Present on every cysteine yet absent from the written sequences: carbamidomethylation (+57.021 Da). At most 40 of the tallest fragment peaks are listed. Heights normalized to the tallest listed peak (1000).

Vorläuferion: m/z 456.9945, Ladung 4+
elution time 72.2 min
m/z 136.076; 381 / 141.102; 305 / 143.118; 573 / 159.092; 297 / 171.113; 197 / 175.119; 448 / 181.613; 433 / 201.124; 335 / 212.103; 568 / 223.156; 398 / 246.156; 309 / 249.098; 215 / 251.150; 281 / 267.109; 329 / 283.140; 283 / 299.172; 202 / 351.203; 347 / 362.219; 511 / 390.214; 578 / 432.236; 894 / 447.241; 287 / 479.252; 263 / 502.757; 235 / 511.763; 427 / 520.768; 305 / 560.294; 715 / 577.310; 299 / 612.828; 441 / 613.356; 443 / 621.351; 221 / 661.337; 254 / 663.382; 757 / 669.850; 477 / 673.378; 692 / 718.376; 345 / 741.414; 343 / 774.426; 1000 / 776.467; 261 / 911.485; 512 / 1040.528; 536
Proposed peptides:
* KNFPNAIEHTLQWAR (0.99)
PTMs: none; Molecular formula: C83H125N25O22; Mass error: +3.2 ppm; Intensity explained: 67%; Cleavages seen: 12 of 14; Protein's organism: Homo sapiens; Neutral mass: 1823.949 Da
What each peak is: y1 175.119; y2 246.156; y3 432.236; y4 560.294; y5 673.378; y6 774.426; y7 911.485; y8 1040.528; y8++ 520.768; y9++ 577.310; y10++ 612.828; y11++ 669.850; y12++ 718.376; y12+++ 479.252; b3 390.214; y7-H2O++ 447.241; y8-H2O++ 511.763; y11-NH3++ 661.337; a3 362.219; int. PN 212.103; int. EH-H2O 249.098; int. EH 267.109; int. PNA 283.140; int. NAI 299.172; imm. W 159.092

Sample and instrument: organism=Homo sapiens. Which fragmentation method? HCD.